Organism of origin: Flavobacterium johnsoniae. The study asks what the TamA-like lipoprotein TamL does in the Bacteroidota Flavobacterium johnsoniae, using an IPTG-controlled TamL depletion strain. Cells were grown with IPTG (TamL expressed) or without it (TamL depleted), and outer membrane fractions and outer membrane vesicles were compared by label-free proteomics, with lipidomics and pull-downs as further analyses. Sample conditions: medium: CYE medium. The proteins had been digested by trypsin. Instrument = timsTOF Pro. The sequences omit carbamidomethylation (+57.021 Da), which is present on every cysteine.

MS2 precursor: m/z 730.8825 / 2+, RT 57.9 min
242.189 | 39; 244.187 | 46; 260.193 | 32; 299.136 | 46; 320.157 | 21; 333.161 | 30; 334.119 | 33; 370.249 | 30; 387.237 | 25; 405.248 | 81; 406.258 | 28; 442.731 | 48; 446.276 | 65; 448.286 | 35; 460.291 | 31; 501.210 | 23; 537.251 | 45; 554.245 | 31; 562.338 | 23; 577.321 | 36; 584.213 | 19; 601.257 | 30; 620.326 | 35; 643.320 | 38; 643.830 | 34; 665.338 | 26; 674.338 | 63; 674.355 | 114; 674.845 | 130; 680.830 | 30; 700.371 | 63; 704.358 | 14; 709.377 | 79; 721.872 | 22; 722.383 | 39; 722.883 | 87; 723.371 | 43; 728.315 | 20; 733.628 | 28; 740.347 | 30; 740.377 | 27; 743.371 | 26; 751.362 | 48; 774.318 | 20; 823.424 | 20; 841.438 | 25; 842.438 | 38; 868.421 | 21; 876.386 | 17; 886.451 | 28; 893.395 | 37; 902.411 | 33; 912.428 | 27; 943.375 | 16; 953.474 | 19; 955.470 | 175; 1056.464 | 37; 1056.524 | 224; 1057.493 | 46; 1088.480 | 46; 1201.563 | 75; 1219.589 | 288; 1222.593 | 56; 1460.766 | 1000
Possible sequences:
1. IKYTNTYMWLK 99%
Molecular formula: C70H105N15O17S
Theoretical neutral mass: 1459.7534 Da
Mass error: -2.0 ppm
Explained intensity: 58%
Neutral mass: 1459.750 Da
Peak annotations:
y2	260.193
y3	446.276
y4	577.321
y5	740.377
y6	841.438
y7	955.470
y8	1056.524
y9	1219.589
y10^2	674.338
b2	242.189
b3	405.248
b7^2	442.731
b9	1201.563
y6-H2O	823.424
y10-H2O^2	665.338
b3-H2O	387.237
b6-NH3	704.358
prec-H2O^2	721.872
prec-NH3^2	722.383
prec	1460.766